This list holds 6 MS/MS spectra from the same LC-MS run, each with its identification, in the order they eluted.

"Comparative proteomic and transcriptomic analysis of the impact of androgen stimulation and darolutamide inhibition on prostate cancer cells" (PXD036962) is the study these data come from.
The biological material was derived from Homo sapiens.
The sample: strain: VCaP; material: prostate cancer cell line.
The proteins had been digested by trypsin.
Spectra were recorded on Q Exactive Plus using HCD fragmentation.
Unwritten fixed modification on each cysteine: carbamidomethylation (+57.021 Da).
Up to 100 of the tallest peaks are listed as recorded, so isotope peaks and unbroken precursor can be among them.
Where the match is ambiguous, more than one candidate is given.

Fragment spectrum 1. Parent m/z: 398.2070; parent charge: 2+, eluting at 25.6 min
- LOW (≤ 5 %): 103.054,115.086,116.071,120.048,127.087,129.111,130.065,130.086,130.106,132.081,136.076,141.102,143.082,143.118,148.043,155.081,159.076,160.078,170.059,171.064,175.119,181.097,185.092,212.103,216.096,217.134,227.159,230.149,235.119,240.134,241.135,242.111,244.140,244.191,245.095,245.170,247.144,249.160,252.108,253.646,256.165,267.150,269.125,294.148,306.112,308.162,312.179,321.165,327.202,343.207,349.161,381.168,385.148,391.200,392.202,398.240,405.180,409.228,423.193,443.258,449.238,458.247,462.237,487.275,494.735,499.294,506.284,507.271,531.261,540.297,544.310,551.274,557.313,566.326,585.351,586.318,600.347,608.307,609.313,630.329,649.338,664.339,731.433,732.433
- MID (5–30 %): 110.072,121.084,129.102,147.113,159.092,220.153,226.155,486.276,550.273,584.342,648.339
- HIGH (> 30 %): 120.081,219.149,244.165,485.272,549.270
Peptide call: FVSAM[+15.9949]PK
How sure: near certain, 99%
Fragment annotation: [(120.081, "imm. F"), (121.084, "imm. F isotope"), (129.102, "y1-H2O"), (130.086, "y1-NH3"), (147.113, "y1"), (159.076, "int(SA)"), (219.149, "a2"), (220.153, "a2 isotope"), (226.155, "y2-H2O"), (227.159, "y2-H2O isotope"), (244.165, "y2"), (245.095, "int(M[+15.9949]P)"), (245.170, "y2 isotope"), (247.144, "b2"), (306.112, "int(SAM[+15.9949])"), (327.202, "y3-CH4SO"), (391.200, "y3"), (392.202, "y3 isotope"), (398.240, "y4-CH4SO"), (405.180, "int(VSAM[+15.9949])"), (462.237, "y4"), (485.272, "y5-CH4SO"), (486.276, "y5-CH4SO isotope"), (487.275, "y5-CH4SO 2nd isotope"), (531.261, "y5-H2O"), (549.270, "y5"), (550.273, "y5 isotope"), (551.274, "y5 2nd isotope"), (584.342, "y6-CH4SO"), (585.351, "y6-CH4SO isotope"), (630.329, "y6-H2O"), (648.339, "y6"), (649.338, "y6 isotope")]

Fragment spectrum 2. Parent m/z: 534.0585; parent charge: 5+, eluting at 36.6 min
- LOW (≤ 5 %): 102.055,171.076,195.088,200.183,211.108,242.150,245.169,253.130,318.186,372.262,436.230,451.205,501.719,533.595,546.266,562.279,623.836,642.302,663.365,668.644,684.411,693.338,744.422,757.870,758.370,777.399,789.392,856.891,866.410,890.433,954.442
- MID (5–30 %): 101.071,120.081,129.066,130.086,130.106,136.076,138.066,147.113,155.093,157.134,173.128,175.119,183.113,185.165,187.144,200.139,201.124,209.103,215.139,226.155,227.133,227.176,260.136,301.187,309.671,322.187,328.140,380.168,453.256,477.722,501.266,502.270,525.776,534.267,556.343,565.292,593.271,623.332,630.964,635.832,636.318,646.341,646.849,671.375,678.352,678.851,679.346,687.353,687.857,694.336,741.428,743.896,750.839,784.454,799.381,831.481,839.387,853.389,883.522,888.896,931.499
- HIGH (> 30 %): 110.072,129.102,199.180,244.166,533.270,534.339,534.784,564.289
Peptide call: LAHGGQVNLDM[+15.9949]EDHRDEDFVKPK
How sure: near certain, 99%
Fragment annotation: [(101.071, "imm. Q"), (102.055, "imm. E"), (110.072, "imm. H"), (120.081, "imm. F"), (129.102, "y1-H2O"), (130.086, "y1-NH3"), (130.106, "y1-H2O isotope"), (147.113, "y1"), (157.134, "a2"), (226.155, "y2-H2O"), (244.166, "y2"), (245.169, "y2 isotope"), (301.187, "y5-NH3²⁺"), (322.187, "b3"), (372.262, "y3"), (380.168, "int(HGGQ)"), (436.230, "b5"), (564.289, "b6"), (565.292, "b6 isotope"), (635.832, "y10²⁺"), (663.365, "b7"), (668.644, "y16³⁺"), (693.338, "y11²⁺"), (757.870, "y12²⁺"), (758.370, "y12²⁺ isotope"), (777.399, "b8"), (888.896, "y14²⁺")]

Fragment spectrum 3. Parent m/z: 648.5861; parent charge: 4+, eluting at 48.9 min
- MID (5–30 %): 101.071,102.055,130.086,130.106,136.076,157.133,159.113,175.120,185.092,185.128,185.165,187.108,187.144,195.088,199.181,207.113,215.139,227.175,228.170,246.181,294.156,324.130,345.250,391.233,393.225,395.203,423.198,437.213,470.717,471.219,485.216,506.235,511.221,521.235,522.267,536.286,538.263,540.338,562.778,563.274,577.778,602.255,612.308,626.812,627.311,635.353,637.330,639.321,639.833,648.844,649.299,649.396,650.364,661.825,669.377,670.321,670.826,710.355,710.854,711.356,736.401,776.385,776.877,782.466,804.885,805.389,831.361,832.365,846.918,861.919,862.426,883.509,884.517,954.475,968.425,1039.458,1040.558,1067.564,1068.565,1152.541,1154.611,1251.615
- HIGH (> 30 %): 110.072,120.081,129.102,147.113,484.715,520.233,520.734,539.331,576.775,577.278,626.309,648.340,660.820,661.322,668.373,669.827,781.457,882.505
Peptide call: FSTHESAAHAIVSVNGTTIEGHVVK
How sure: near certain, 99%
Fragment annotation: [(102.055, "imm. E"), (110.072, "imm. H"), (120.081, "imm. F"), (129.102, "y1-H2O"), (130.086, "y1-NH3"), (130.106, "y1-H2O isotope"), (147.113, "y1"), (157.133, "int(AI-CO)"), (159.113, "int(VS-CO)"), (185.128, "int(AI)"), (187.108, "int(VS)"), (187.144, "int(TI-CO)"), (195.088, "int(GH)"), (207.113, "a2"), (215.139, "int(TI)"), (228.170, "y2-H2O"), (246.181, "y2"), (294.156, "int(GHV)"), (324.130, "int(EGH)"), (345.250, "y3"), (391.233, "y7²⁺"), (393.225, "int(AHAI)"), (423.198, "int(EGHV)"), (437.213, "int(IEGH)"), (484.715, "b9²⁺"), (485.216, "b9²⁺ isotope"), (520.233, "b10²⁺"), (520.734, "b10²⁺ isotope"), (521.235, "b10²⁺ 2nd isotope"), (539.331, "y5"), (540.338, "y5 isotope"), (576.775, "b11²⁺"), (577.278, "b11²⁺ isotope"), (577.778, "b11²⁺ 2nd isotope"), (602.255, "b5"), (626.309, "b12²⁺"), (626.812, "b12²⁺ isotope"), (627.311, "b12²⁺ 2nd isotope"), (650.364, "y6-H2O"), (660.820, "b13-H2O²⁺"), (661.322, "b13-H2O²⁺ isotope"), (661.825, "b13-H2O²⁺ 2nd isotope"), (668.373, "y6"), (669.377, "y6 isotope"), (669.827, "b13²⁺"), (710.355, "b14-H2O²⁺"), (710.854, "b14-H2O²⁺ isotope"), (711.356, "b14-H2O²⁺ 2nd isotope"), (776.385, "b15²⁺"), (781.457, "y7"), (782.466, "y7 isotope"), (804.885, "b16²⁺"), (805.389, "b16²⁺ isotope"), (831.361, "b8"), (832.365, "b8 isotope"), (882.505, "y8"), (883.509, "y8 isotope"), (884.517, "y8 2nd isotope"), (968.425, "b9"), (1039.458, "b10"), (1152.541, "b11"), (1154.611, "y11"), (1251.615, "b12")]

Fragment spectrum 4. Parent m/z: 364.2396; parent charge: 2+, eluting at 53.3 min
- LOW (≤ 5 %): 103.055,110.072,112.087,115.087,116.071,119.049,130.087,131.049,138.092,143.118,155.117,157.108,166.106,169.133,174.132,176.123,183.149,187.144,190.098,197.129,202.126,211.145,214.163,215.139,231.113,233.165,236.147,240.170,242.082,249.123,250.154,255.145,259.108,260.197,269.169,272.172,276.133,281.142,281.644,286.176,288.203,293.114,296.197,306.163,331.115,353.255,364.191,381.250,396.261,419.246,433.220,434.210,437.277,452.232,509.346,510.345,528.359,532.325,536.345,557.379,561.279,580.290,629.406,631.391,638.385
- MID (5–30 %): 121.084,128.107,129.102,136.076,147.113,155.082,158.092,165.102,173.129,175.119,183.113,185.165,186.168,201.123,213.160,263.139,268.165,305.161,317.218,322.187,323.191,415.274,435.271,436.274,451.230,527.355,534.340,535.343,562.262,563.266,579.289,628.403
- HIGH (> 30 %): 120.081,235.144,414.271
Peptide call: VTLPGLK
How sure: near certain, 99%
Fragment annotation: [(129.102, "y1-H2O"), (130.087, "y1-NH3"), (147.113, "y1"), (173.129, "a2"), (174.132, "a2 isotope"), (183.113, "b2-H2O"), (201.123, "b2"), (202.126, "b2 isotope"), (260.197, "y2"), (268.165, "int(LPG)"), (269.169, "int(LPG) isotope"), (296.197, "b3-H2O"), (317.218, "y3"), (381.250, "int(LPGL)"), (396.261, "y4-H2O"), (414.271, "y4"), (415.274, "y4 isotope"), (527.355, "y5"), (528.359, "y5 isotope"), (628.403, "y6"), (629.406, "y6 isotope")]

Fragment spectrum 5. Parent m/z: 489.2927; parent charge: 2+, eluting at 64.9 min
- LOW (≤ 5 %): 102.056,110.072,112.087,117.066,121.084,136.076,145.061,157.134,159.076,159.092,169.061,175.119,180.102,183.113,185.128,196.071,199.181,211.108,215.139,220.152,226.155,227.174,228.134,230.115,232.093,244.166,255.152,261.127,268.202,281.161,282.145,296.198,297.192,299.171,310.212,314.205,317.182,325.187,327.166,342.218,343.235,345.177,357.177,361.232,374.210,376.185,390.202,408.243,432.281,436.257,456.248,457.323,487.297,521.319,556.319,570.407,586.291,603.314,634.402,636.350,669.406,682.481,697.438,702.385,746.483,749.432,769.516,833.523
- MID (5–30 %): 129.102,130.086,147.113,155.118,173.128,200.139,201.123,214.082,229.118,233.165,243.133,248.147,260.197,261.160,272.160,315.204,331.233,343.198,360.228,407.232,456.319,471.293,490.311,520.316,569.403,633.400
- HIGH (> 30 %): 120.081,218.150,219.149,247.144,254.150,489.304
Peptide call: GSSLLLM[+15.9949]LK
How sure: very likely, 90%
Fragment annotation: [(117.066, "a2"), (129.102, "y1-H2O"), (130.086, "y1-NH3"), (145.061, "b2"), (147.113, "y1"), (214.082, "b3-H2O"), (232.093, "b3"), (260.197, "y2"), (317.182, "a4"), (327.166, "b4-H2O"), (343.235, "y3-CH4SO"), (345.177, "b4"), (390.202, "y3-NH3"), (407.232, "y3"), (456.319, "y4-CH4SO"), (457.323, "y4-CH4SO isotope"), (520.316, "y4"), (521.319, "y4 isotope"), (569.403, "y5-CH4SO"), (570.407, "y5-CH4SO isotope"), (633.400, "y5"), (634.402, "y5 isotope"), (682.481, "y6-CH4SO"), (746.483, "y6"), (769.516, "y7-CH4SO"), (833.523, "y7")]

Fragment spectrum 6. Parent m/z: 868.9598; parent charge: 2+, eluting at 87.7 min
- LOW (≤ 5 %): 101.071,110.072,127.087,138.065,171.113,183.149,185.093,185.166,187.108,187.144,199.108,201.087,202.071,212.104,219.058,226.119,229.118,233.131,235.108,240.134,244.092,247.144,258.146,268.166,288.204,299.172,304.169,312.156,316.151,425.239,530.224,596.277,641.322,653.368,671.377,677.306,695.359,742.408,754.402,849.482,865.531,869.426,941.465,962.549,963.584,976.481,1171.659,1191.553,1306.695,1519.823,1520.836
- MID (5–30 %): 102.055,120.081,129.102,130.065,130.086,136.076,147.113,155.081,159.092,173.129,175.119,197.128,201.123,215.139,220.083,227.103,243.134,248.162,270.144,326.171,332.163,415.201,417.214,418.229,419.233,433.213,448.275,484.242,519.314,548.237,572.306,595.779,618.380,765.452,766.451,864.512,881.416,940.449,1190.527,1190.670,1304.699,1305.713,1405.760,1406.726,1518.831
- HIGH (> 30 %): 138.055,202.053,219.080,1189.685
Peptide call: AM[+15.9949]ITDPEVVFVASLTK
How sure: near certain, 99%
Fragment annotation: [(102.055, "imm. E"), (120.081, "imm. F"), (129.102, "y1-H2O"), (130.086, "y1-NH3"), (147.113, "y1"), (155.081, "b2-CH4SO"), (219.080, "b2"), (220.083, "b2 isotope"), (240.134, "int(VAS-H2O)"), (248.162, "y2"), (258.146, "int(VAS)"), (268.166, "b3-CH4SO"), (304.169, "a3"), (326.171, "int(PEV)"), (332.163, "b3"), (415.201, "b4-H2O"), (425.239, "int(PEVV)"), (433.213, "b4"), (448.275, "y4"), (484.242, "b5-CH4SO"), (519.314, "y5"), (530.224, "b5-H2O"), (548.237, "b5"), (572.306, "int(PEVVF)"), (618.380, "y6"), (671.377, "int(PEVVFV)"), (765.452, "y7"), (766.451, "y7 isotope"), (864.512, "y8"), (963.584, "y9"), (1171.659, "y11-H2O"), (1189.685, "y11"), (1304.699, "y12"), (1305.713, "y12 isotope"), (1405.760, "y13"), (1518.831, "y14"), (1519.823, "y14 isotope"), (1520.836, "y14 2nd isotope")]